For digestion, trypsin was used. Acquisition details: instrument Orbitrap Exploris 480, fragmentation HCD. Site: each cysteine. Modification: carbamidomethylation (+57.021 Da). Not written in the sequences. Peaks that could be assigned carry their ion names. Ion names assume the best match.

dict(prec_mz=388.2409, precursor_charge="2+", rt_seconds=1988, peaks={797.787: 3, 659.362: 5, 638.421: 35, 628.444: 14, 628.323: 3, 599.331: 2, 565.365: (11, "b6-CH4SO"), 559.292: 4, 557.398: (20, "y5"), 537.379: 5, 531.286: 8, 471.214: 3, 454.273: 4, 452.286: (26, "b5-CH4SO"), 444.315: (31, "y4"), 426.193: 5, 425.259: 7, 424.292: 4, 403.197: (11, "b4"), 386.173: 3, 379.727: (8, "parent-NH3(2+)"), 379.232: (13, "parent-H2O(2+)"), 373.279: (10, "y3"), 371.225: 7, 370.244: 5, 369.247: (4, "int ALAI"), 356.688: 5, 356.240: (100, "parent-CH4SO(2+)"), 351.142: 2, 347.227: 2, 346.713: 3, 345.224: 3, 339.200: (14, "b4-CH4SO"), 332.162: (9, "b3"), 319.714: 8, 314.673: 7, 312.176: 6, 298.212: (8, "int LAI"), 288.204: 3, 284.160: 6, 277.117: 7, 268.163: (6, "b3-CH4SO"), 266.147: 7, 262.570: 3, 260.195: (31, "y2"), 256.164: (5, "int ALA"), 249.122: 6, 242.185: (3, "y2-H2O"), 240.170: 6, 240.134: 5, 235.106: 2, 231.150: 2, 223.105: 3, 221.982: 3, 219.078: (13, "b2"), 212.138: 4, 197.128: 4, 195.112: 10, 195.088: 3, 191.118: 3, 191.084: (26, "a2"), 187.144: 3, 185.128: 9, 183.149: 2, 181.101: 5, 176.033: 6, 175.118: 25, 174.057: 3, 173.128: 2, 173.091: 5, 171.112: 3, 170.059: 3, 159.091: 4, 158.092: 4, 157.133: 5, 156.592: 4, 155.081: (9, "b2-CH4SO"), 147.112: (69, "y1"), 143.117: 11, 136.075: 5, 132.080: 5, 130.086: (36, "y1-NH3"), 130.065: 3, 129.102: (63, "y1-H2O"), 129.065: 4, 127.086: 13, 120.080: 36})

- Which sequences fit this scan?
  M(+15.99)ALAILK, probability 0.99

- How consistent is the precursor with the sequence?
  Calc. m/z 388.2410, error -0.1 ppm.

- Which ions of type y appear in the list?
  y1, y2, y3, y4 and y5.

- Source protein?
  Proteasome subunit alpha type-5 (pas-5, Q95008), residues 196 to 202.